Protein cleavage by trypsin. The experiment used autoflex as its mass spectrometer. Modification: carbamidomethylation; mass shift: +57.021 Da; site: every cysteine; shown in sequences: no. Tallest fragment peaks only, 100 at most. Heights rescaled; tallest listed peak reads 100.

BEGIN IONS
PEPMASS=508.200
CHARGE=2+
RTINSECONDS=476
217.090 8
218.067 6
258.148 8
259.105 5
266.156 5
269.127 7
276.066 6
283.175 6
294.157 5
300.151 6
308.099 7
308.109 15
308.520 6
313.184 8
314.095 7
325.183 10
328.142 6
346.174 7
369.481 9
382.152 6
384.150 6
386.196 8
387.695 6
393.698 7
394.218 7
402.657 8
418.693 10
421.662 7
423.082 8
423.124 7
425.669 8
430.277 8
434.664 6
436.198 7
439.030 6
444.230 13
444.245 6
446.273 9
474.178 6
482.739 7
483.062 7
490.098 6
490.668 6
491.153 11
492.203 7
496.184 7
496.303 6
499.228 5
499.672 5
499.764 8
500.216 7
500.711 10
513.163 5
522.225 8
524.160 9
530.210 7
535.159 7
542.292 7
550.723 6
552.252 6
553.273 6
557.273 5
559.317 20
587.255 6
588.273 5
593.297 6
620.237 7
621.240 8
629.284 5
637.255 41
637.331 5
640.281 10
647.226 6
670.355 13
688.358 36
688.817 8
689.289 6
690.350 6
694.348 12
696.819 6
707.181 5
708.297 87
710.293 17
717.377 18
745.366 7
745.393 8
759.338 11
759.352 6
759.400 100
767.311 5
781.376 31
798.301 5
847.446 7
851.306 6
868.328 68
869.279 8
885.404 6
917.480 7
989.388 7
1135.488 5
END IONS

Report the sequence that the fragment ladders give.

At charge 2+, a precursor m/z of 508.200 gives a neutral mass of 1014.385 Da.

Series: y; read from: C-terminus; start: water plus a proton (19.018):
y(n) 522.225: +503.207 = a gap (residues unknown)
y(n) 637.255: +115.030 = D
y(n) 708.297: +71.042 = A
y(n) 868.328: +160.031 = C(+57.02)
What is left from the last y ion to MH+: 147.06 = F

b series (read from the N-terminus; start 1.007, a proton):
b2 308.109: +307.102 = a gap that may be C(+57.02) + F (this step gives no order)
b(n) 869.279: +561.170 = a gap (residues unknown)
Between the last b ion and the whole peptide (MH+ - H2O): 128.10 = K

The complement of y 522.225 lies 375.10 from b 869.279: a gap (residues unknown)

These steps get as far as FCAD(375.10 Da)K, leaving the gaps open.

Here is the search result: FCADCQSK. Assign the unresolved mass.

The gap of 375.10 is C[Carbamidomethyl]QS, calculated 375.121.
Peptide mass: 1014.390 Da (calculated).

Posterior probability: 0.99
Peak annotations:
308.109 b2
425.669 y7-H2O++
434.664 y7++
491.153 internal-DCQS
522.225 y4
620.237 y5-NH3
637.255 y5
708.297 y6
851.306 y7-NH3
868.328 y7
869.279 b7